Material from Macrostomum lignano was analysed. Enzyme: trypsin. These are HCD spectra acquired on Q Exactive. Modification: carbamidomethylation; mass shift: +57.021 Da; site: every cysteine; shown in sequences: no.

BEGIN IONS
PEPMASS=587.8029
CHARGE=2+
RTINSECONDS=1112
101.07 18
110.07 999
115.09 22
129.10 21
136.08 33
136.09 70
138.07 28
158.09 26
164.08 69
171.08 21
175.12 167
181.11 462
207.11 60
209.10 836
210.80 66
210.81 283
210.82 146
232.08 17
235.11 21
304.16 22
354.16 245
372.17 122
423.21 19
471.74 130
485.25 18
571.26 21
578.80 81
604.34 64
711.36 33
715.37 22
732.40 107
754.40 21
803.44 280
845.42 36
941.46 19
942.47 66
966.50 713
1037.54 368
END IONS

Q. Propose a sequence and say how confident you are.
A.
1) HAYAQSTQIR 0.99

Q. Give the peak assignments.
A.
- 110.07: H immonium
- 209.10: b2
- 966.50: y8
- 181.11: a2
- 1037.54: y9
- 803.44: y7
- 354.16: b3-H2O
- 175.12: y1
- 372.17: b3
- 732.40: y6
- 578.80: parent-H2O^2+
- 604.34: y5
- 207.11: internal AY-CO
- 136.08: Y immonium
- 158.09: y1-NH3
- 715.37: y6-NH3
- 571.26: b5
- 235.11: internal AY
- 101.07: Q immonium

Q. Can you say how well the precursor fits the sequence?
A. The calculated value is m/z 587.8018, and the resulting error is +1.9 ppm.

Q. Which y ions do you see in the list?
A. y1, y5, y6, y7, y8 and y9.

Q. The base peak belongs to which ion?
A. Ion: H immonium. m/z: 110.07. Corresponds to the immonium ion of histidine.

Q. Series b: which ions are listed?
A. b2, b3 and b5.